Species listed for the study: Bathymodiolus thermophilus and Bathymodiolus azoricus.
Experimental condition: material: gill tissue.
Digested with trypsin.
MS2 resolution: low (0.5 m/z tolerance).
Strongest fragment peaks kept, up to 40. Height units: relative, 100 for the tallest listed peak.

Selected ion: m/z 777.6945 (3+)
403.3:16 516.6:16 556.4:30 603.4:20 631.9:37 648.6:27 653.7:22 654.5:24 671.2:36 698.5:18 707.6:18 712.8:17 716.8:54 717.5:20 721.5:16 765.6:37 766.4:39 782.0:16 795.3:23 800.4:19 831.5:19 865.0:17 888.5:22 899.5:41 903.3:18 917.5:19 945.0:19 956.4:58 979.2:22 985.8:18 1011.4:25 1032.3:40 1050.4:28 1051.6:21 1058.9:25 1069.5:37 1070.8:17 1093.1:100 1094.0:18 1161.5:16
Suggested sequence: LTEVLDEVGLTEDM(ox)VDDMYK
Conf.: 80%
Competing matches: LTEVLDEVGLTEDMVDDM(ox)YK (confidence 20%)
Fragment annotation (best match):
- y7, 917.5
- y8, 1032.3
- y9, 1161.5
- y10++, 631.9
- y12++, 716.8
- y13++, 766.4
- y16++, 945.0
- y18++, 1058.9
- b7, 800.4
- b8, 899.5
- b9, 956.4
- b10, 1069.5
- b18++, 1011.4
- b19++, 1093.1
- b5 or y4, 556.4
- y5 or b6, 671.2
- y15++ or b16++, 888.5